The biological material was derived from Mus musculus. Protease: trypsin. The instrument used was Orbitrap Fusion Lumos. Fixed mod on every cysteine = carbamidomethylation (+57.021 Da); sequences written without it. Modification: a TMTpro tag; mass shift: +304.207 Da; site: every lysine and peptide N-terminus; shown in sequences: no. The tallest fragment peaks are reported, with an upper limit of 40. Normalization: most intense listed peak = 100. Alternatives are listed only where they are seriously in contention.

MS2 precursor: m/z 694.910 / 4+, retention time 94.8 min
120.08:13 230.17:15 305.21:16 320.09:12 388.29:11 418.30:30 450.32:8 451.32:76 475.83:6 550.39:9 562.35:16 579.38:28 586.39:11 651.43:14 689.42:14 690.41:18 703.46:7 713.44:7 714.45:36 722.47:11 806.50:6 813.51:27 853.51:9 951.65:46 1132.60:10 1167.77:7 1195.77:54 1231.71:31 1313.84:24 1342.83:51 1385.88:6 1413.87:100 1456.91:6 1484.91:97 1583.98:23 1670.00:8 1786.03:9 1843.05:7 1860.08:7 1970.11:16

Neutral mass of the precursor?
2775.611 Da = 4 × (m/z − 1.00728).

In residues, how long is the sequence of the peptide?
Length: 17 residues.

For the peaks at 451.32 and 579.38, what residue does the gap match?
The gap amounts to 128.06; the matching residue is glutamine (Q) at residue mass 128.06.

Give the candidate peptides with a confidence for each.
ITKPFFAAVSDGQVQQK
Estimated probability: 0.99
Lower-ranked matches: none

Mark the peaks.
y1 at 451.32 | y2 at 579.38 | y4 at 806.50 | b1 at 418.30 | b3 at 951.65 | b5 at 1195.77 | b6 at 1342.83 | b7 at 1413.87 | b8 at 1484.91 | b9 at 1583.98 | b11 at 1786.03 | b12 at 1843.05 | y2-NH3 at 562.35 | y3-H2O at 689.42 | a5 at 1167.77 | a7 at 1385.88 | a8 at 1456.91 | parent-H2O(4+) at 690.41 | immonium F at 120.08 | intact tag at 305.21

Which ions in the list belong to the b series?
b1, b3, b5, b6, b7, b8, b9, b11 and b12.

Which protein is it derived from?
HEAT repeat-containing protein 1 (Heatr1, G3X9B1), residues 1110 to 1126.